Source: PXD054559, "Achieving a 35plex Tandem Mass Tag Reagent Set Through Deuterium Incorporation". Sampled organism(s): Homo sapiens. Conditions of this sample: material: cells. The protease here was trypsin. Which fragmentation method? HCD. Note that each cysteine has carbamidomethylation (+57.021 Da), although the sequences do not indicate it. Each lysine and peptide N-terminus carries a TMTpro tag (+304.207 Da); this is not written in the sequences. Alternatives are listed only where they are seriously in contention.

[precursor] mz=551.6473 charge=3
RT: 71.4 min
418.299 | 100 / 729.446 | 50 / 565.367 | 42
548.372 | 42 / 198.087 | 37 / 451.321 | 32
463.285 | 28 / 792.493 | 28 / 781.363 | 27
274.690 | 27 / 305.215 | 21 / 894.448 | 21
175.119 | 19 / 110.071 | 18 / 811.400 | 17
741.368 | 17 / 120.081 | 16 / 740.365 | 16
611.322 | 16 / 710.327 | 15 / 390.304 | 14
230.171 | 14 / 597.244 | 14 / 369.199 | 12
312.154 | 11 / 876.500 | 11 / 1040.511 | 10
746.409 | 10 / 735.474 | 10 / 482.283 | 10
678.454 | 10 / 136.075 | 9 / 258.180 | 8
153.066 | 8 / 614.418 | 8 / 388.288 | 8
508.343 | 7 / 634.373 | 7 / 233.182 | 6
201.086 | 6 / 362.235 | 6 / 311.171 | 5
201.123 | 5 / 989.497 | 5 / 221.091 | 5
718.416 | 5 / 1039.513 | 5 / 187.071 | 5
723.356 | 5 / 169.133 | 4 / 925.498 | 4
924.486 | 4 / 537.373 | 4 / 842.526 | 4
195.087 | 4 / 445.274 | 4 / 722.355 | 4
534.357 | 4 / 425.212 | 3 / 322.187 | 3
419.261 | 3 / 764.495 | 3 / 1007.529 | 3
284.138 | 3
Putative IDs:
1. LPVDLAEELGHR, 0.99
Mods: only the fixed ones; Elemental formula: C67[13C]7H122N18[15N]2O22; Monoisotopic mass: 1651.9218 Da; Mass error: -1.1 ppm; Bonds covered: 9 of 11; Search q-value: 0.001; Protein match: Cyclin-dependent kinase inhibitor 2A (CDKN2A, P42771); Location: 113-124; Taxon: Homo sapiens; Observed mass: 1651.920 Da
Marked peaks:
  110.071 H immonium
  175.119 y1
  305.215 tag ion
  312.154 internal PVD
  369.199 y3
  390.304 a1
  418.299 b1
  482.283 y4
  611.322 y5
  614.418 b3
  722.355 y6-H2O
  729.446 b4
  740.365 y6
  811.400 y7
  842.526 b5
  924.486 y8
  925.498 y8 isotope
  1039.513 y9